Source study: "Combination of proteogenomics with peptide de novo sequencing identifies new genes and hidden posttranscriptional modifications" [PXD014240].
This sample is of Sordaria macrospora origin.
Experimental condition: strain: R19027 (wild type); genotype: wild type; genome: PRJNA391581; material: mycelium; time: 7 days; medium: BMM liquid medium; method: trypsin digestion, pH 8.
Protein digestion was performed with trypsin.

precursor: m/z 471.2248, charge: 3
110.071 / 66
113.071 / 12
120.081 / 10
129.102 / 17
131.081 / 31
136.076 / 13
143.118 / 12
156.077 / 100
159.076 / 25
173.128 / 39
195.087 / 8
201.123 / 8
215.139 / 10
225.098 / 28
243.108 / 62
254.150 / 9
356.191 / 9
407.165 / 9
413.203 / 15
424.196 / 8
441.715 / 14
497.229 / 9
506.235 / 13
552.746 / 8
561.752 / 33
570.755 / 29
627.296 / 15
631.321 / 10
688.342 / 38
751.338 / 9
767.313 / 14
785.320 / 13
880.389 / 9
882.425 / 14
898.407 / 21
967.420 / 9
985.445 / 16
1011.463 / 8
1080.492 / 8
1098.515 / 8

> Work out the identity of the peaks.
110.071  immonium H
120.081  immonium F
131.081  a2
156.077  y1
159.076  b2
173.128  internal SI-CO
195.087  internal GH
201.123  internal SI
225.098  y2-H2O
243.108  y2
254.150  b3-H2O
356.191  y3
413.203  y8^2
441.715  y9^2
497.229  y10-H2O^2
506.235  y10^2
561.752  y11-H2O^2
570.755  y11^2
627.296  y12^2
631.321  y6
688.342  y7
882.425  y9
1011.463  y10

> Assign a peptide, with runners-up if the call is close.
#1 ASIEEGHGGAFISH - confident

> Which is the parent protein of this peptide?
Short chain dehydrogenase (SMACR_01191, A0A8S8ZXZ9), residues 252 to 265.

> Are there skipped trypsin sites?
The peptide contains none.